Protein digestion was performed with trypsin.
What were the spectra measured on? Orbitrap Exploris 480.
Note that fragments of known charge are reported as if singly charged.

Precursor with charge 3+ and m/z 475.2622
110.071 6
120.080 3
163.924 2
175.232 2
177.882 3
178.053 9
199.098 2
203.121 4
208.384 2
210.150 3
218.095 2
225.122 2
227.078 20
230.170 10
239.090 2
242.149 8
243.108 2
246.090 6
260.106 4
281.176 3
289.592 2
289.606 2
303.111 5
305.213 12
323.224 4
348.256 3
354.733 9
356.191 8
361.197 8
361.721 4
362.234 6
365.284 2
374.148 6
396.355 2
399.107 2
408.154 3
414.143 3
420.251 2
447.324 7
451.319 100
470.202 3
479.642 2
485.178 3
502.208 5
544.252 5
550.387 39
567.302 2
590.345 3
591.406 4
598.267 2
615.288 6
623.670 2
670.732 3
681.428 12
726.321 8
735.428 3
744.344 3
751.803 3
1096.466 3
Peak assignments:
* 451.319 = y1
* 550.387 = y2
* 305.213 = whole tag
* 681.428 = y3
* 356.191 = b3
* 726.321 = b7-NH3
* 242.149 = b2
* 246.090 = int. NM
* 374.148 = int. QNM
* 615.288 = b6
* 544.252 = b5
* 303.111 = int. NMG
* 260.106 = int. QM
* 470.202 = b4-NH3
* 225.122 = b2-NH3
* 218.095 = int. NM-CO
* 243.108 = int. QN
* 598.267 = b6-NH3
ID: LQNMGAQMVK[+304.2071]
Estimated probability: 99%
Elemental formula: C54[13C]7H107N15[15N]2O17S2
Error: -0.0 ppm
Share of listed intensity explained: 58%
Bonds covered: 7 of 9